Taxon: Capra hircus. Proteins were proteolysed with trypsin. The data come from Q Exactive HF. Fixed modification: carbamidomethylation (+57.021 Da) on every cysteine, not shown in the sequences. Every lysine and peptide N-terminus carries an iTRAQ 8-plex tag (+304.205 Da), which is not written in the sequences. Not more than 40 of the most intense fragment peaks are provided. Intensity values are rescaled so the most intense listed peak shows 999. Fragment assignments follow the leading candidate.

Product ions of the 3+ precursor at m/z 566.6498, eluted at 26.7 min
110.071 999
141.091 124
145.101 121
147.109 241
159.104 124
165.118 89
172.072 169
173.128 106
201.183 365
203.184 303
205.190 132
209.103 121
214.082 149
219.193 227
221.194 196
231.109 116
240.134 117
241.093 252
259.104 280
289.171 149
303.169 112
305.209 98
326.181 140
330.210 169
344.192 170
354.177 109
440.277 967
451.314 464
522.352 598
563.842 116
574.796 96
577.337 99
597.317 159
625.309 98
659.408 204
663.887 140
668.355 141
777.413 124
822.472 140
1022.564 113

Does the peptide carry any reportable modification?
Negative.

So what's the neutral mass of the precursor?
First m/z − 1.00728, then × 3: 1696.928 Da.

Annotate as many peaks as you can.
451.314,y1 +K
522.352,y2 +A
659.408,y3 +H
330.210,y3++
822.472,y4 +Y
1022.564,y6 +AE
110.071,immonium H
305.209,cleaved tag

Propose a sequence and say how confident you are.
GGGSLAEYHAK
Chance of being right: 0.99
Competing matches: none found